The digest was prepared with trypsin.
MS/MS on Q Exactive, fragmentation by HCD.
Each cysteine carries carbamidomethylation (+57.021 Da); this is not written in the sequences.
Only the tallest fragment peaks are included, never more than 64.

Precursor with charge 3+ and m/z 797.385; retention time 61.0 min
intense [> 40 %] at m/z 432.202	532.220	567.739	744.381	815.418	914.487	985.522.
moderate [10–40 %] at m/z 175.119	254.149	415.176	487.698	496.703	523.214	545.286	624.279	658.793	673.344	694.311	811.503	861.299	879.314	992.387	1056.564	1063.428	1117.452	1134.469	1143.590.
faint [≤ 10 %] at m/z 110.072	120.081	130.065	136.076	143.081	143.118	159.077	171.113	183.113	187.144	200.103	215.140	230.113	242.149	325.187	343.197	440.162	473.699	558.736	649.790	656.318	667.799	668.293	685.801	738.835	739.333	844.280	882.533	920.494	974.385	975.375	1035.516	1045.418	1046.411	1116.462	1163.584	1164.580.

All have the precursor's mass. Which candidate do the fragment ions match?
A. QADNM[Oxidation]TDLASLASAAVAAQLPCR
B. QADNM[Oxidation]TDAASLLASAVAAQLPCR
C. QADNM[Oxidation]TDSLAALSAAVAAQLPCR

C, which is QADNM[Oxidation]TDSLAALSAAVAAQLPCR.

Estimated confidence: firm, 99%
Fragment assignments: {"175.119": "y1 +R", "432.202": "y3 +PC", "545.286": "y4 +L", "673.344": "y5 +Q", "744.381": "y6 +A", "815.418": "y7 +A", "914.487": "y8 +V", "985.522": "y9 +A", "1056.564": "y10 +A", "1143.590": "y11 +S", "200.103": "b2 +QA", "879.314": "b8", "1063.428": "b10 +LA", "1134.469": "b11 +A", "415.176": "y3-NH3", "656.318": "y5-NH3", "861.299": "b8-H2O", "974.385": "b9-H2O", "975.375": "b9-NH3", "1045.418": "b10-H2O", "1046.411": "b10-NH3", "1116.462": "b11-H2O", "1117.452": "b11-NH3", "143.081": "AA internal", "143.118": "AV-CO internal", "159.077": "SA internal", "171.113": "AV internal", "230.113": "SAA internal", "242.149": "QL internal", "343.197": "SLAA internal"}